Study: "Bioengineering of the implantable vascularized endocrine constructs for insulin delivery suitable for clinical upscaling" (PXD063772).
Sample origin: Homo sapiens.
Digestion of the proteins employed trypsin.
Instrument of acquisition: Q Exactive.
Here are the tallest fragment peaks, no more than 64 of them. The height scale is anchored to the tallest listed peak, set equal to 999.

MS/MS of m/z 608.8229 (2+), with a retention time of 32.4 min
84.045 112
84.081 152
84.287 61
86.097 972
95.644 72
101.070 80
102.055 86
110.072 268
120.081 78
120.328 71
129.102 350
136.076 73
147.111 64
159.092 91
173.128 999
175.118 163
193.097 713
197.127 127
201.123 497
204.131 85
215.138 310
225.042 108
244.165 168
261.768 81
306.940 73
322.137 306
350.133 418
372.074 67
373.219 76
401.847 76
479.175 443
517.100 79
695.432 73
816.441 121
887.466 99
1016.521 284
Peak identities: none made
Proposed peptides: none found
Neutral mass: 1215.631 Da